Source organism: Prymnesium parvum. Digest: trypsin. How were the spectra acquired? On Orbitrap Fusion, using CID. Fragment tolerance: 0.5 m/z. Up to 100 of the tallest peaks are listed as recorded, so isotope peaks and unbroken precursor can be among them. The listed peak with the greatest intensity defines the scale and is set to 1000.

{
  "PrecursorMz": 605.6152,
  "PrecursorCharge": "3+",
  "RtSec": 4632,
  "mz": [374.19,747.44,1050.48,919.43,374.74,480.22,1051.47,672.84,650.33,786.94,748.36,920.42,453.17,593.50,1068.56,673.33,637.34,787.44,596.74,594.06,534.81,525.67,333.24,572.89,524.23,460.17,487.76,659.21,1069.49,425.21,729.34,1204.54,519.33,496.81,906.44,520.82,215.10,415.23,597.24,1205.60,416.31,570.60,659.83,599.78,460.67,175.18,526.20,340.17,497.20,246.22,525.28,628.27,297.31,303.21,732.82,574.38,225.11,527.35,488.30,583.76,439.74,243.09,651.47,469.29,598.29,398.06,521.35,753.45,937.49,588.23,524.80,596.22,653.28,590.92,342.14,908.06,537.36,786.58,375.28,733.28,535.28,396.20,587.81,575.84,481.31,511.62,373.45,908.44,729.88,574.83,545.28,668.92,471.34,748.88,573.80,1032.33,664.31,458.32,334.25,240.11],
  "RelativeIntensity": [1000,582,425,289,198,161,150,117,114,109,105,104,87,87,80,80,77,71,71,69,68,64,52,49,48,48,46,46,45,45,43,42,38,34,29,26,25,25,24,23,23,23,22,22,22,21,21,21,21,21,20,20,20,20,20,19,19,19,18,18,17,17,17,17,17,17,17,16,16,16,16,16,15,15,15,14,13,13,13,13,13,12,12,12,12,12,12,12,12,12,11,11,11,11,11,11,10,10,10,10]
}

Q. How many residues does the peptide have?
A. Residues: 16.

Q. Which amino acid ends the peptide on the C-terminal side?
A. R (arginine).

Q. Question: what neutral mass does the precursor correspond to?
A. 1813.824 Da = 3 × (m/z − 1.00728).

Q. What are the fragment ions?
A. 374.19 (y7(2+)) | 747.44 (y7) | 1050.48 (b9-H2O) | 919.43 (b8-H2O) | 480.22 (y4) | 1051.47 (b9-H2O+i) | 672.84 (y12(2+)) | 650.33 (y6) | 786.94 (y14(2+)) | 748.36 (y7+i) | 920.42 (b8-H2O+i) | 453.17 (b4-H2O) | 593.50 (y5) | 1068.56 (b9) | 637.34 (y11(2+)) | 534.81 (b9(2+)) | 333.24 (y3) | 572.89 (y10(2+)) | 1069.49 (b9+i) | 1204.54 (b11-H2O) | 215.10 (a2) | 1205.60 (b11-H2O+i) | 175.18 (y1) | 340.17 (b3-H2O) | 246.22 (y2) | 651.47 (y6+i) | 481.31 (y4+i)

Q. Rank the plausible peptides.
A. ELDLAEHEMPGLM[Oxidation]SAR 99%

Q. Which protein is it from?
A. Adenosylhomocysteinase (AB1Y20_009374, A0AB34K0J3), residues 27 to 42.

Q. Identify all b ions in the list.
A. b9.

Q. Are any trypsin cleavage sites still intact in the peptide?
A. None.